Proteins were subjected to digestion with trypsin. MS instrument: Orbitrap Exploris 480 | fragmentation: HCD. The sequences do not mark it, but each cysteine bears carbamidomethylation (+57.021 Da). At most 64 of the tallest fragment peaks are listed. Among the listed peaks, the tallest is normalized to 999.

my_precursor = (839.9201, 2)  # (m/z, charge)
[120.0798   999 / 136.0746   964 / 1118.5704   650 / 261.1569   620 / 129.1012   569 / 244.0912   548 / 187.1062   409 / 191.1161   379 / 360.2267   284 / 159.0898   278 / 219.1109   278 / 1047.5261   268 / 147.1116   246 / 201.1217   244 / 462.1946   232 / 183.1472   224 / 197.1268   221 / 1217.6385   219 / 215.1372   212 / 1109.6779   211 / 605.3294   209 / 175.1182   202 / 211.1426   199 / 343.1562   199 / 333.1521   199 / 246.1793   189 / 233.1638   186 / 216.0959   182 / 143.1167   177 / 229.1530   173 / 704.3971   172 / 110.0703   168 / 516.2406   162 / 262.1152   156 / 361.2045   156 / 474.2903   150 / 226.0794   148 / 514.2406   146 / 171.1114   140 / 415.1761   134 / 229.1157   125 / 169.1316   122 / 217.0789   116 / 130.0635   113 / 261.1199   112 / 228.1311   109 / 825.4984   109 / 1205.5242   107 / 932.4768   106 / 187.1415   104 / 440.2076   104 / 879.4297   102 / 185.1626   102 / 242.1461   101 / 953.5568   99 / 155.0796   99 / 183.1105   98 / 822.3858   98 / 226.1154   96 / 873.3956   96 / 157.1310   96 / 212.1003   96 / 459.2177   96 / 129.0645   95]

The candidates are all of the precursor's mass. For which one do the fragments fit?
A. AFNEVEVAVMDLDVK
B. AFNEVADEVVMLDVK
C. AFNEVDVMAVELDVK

AFNEVADEVVMLDVK, labeled B. The b and y ion matches total 9 for A, 12 for B and 9 for C.

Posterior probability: 0.99
Peak assignments:
imm. F	120.0798
y1-H2O	129.1012
y1	147.1116
a2	191.1161
b2	219.1109
y2-NH3	229.1530
y2	246.1793
b3	333.1521
internal NEV	343.1562
y3	361.2045
internal EVAD	415.1761
b4	462.1946
y4	474.2903
y5	605.3294
y6	704.3971
y9	1047.5261
y10	1118.5704
b11	1205.5242
y11	1217.6385